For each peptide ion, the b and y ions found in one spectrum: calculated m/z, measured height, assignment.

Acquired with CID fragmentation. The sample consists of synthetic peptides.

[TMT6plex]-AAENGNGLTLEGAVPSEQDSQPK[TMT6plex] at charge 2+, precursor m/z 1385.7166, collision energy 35
473.328/210 (y2), 501.287/30 (b3), 601.387/20 (y3),
615.330/30 (b4), 672.351/30 (b5), 688.419/200 (y4),
707.872/10 (y11²⁺), 736.383/20 (y12²⁺), 786.394/80 (b6),
803.446/40 (y5), 843.416/60 (b7), 907.970/30 (y15²⁺),
931.505/60 (y6), 956.500/130 (b8), 964.512/20 (y16²⁺),
1050.045/10 (y18²⁺), 1057.548/100 (b9), 1060.547/50 (y7),
1078.555/20 (y19²⁺), 1135.577/20 (y20²⁺), 1147.579/30 (y8),
1170.632/100 (b10), 1200.098/20 (y21²⁺), 1235.617/10 (y22²⁺),
1244.632/999 (y9), 1299.674/300 (b11), 1343.700/140 (y10),
1356.696/80 (b12), 1414.738/40 (y11), 1427.733/260 (b13),
1471.759/170 (y12), 1526.801/709 (b14), 1600.802/60 (y13),
1710.886/20 (b16), 1713.886/50 (y14), 1814.933/60 (y15),
1839.929/30 (b17), 1967.987/20 (b18), 1985.039/30 (y17)

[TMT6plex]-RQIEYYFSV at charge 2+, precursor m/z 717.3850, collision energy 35
352.187/20 (y3), 378.732/150 (b4²⁺), 386.271/20 (b1),
514.330/20 (b2), 541.795/689 (b6²⁺), 615.329/999 (b7²⁺),
627.414/60 (b3), 658.845/599 (b8²⁺), 678.313/20 (y5),
756.457/150 (b4), 919.520/150 (b5), 920.440/40 (y7),
1082.583/260 (b6), 1229.652/130 (b7), 1316.684/10 (b8)

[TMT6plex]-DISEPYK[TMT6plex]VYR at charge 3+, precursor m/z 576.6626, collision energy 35
175.119/40 (y1), 338.182/20 (y2), 345.197/110 (b1),
437.251/30 (y3), 458.281/50 (b2), 527.816/999 (y6²⁺),
545.313/80 (b3), 592.337/10 (y7²⁺), 635.853/60 (y8²⁺),
646.369/320 (b7²⁺), 674.356/460 (b4), 692.395/250 (y9²⁺),
695.903/250 (b8²⁺), 777.434/330 (b9²⁺), 794.509/10 (y4),
1054.625/20 (y6)